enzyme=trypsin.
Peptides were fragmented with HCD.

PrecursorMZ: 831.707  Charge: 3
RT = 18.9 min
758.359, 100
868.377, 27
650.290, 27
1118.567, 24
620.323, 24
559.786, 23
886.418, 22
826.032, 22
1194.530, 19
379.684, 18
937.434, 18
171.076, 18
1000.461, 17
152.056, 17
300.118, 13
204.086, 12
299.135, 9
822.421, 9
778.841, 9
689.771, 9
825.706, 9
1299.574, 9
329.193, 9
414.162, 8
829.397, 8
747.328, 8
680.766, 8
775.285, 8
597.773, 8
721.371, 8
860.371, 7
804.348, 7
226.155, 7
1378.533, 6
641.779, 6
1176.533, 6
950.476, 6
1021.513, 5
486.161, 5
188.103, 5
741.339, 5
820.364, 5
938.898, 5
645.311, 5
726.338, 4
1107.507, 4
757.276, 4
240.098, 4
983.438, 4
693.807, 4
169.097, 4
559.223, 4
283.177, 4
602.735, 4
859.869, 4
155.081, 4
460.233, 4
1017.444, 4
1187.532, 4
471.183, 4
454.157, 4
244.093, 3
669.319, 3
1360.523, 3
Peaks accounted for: 1299.574 is y12, 650.290 is y12 2+, 693.807 is y13 2+, 1107.507 is b10, 1194.530 is b11, 597.773 is b11 2+, 860.371 is b16 2+, 641.779 is y12-NH3 2+, 1176.533 is b11-H2O, 825.706 is precursor-H2O 3+, 826.032 is precursor-NH3 3+
Likeliest peptide: GTPHSHQPQHSDHDASNSGMLPR 0.60
Looks chimeric with: GC(+57.02)HMTSTPGSTSSSPAQTTPSTTSK, 3+, precursor 832.70. Ions: 486.161 is b4, 620.323 is y6, 721.371 is y7, 775.285 is b7, 822.421 is y8, 950.476 is y9, 1021.513 is y10, 1118.567 is y11, 1378.533 is b14